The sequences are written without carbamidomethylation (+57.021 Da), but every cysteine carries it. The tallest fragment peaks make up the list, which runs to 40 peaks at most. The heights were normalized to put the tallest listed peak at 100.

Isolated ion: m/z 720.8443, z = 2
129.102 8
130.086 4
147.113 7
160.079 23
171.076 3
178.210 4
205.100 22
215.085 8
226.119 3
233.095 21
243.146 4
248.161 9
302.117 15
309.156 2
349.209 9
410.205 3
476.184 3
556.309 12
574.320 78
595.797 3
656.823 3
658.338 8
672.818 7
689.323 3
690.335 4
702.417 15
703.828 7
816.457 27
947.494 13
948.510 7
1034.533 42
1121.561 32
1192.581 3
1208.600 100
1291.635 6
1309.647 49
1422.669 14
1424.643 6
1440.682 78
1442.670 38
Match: MTSSSMNKPGATTK (99%)
PTMs: none
Elemental formula: C57H101N17O22S2
Backbone bonds with an ion: 11 of 13
Species: Trichoplusia ni
Observed mass: 1439.674 Da
Annotation:
mz,ion
129.102,y1-H2O
130.086,y1-NH3
147.113,y1
205.100,a2
215.085,b2-H2O
226.119,internal-PGA
233.095,b2
243.146,internal-NK
248.161,y2
302.117,b3-H2O
349.209,y3
476.184,b5-H2O
556.309,y6-H2O
574.320,y6
595.797,y12-H2O 2+
702.417,y7
816.457,y8
947.494,y9
1034.533,y10
1121.561,y11
1208.600,y12
1291.635,y13-H2O
1309.647,y13
1440.682,precursor

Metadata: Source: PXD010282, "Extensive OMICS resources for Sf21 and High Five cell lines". Species listed for the study: Spodoptera frugiperda and Trichoplusia ni. Proteolysis: trypsin. Multiply charged fragments may be listed at their singly charged m/z, since the data were charge-deconvoluted.